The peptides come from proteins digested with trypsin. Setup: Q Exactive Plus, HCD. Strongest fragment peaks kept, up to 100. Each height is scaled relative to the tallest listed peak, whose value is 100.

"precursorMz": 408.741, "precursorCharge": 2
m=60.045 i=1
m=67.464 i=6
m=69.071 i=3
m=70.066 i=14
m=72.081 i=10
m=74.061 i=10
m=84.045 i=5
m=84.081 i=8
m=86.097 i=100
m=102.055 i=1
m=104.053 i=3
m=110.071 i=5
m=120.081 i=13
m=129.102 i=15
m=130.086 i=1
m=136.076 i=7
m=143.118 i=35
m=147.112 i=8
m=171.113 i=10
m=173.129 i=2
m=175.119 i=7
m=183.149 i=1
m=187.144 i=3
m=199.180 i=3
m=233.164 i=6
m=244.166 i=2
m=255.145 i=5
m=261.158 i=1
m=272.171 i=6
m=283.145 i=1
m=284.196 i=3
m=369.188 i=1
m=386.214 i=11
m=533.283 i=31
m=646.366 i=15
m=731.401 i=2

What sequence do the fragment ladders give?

A precursor at m/z 408.741 with charge 2+ means a neutral mass of 815.467 Da.

Start at 19.018 (water plus a proton) and follow the y series from the C-terminus:
y1 175.119: +156.101 = R
y2 272.171: +97.052 = P
y3 386.214: +114.043 = N
y4 533.283: +147.069 = F
y5 646.366: +113.083 = L/I
Difference between MH+ and the last y ion: 170.11 = a gap consistent with A + V, or G + L/I

b ladder from the N-terminus, baseline proton = 1.007:
b2 171.113: +170.106 = a gap consistent with A + V, or G + L/I
b3 284.196: +113.083 = L/I

The steps fix [170.106]LFNPR, where a mass stands for residues that they leave open. Mass does not tell L from I, so L stands for either.

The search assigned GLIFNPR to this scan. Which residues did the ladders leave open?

Gap 170.106 -> GL (170.106)
The whole peptide comes to 815.465 Da, against 815.467 measured.

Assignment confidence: 99%
Peak labels: 175.12 (y1); 272.17 (y2); 386.21 (y3); 533.28 (y4); 646.37 (y5); 171.11 (b2); 284.20 (b3); 255.15 (y2-NH3); 369.19 (y3-NH3); 143.12 (a2); 233.16 (int IF-CO); 261.16 (int IF); 70.07 (immonium P); 86.10 (immonium L/I); 120.08 (immonium F)